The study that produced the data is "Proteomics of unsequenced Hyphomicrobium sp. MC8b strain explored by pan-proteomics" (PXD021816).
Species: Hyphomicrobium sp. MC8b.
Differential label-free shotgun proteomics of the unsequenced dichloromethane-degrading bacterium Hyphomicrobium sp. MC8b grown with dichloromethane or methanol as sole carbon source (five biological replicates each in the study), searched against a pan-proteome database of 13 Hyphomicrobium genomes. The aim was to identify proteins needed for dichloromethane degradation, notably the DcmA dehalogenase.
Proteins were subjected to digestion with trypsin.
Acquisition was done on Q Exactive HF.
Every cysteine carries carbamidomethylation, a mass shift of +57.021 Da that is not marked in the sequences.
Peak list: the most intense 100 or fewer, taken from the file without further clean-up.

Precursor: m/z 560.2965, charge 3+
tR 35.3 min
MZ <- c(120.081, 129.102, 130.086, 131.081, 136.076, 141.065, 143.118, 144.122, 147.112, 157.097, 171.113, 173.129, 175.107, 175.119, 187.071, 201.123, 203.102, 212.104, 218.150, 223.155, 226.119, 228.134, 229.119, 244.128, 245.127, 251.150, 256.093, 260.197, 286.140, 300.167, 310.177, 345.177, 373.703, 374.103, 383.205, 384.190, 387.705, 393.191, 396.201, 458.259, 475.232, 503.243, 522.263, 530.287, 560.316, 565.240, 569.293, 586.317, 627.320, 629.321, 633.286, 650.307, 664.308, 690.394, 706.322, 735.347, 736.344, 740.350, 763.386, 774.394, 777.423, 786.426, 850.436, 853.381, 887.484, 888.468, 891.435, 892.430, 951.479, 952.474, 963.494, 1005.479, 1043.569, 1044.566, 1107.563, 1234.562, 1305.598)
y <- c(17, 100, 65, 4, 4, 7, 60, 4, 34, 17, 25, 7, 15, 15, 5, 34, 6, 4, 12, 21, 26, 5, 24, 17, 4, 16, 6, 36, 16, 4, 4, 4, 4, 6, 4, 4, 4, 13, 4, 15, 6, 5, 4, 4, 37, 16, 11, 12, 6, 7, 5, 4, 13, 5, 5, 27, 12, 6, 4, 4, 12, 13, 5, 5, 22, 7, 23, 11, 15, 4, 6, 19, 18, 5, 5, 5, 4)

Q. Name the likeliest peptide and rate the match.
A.
1. VAGTDKGVTSLQM[Oxidation]DIK (very high, 99%)

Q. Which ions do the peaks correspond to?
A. y1+ 147.112, y2+ 260.197, y4+ 522.263, y5+ 650.307, y7+ 850.436, y8+ 951.479, y10+ 1107.563, b2+ 171.113, b3+ 228.134, b7+ 629.321, y1-H2O+ 129.102, y1-NH3+ 130.086, y4-CH4SO+ 458.259, y5-CH4SO+ 586.317, y5-NH3+ 633.286, y8-CH4SO+ 887.484, y10-CH4SO+ 1043.569, a2+ 143.118, TDK internal 345.177, a2+ isotope 144.122, y8+ isotope 952.474, y10-CH4SO+ isotope 1044.566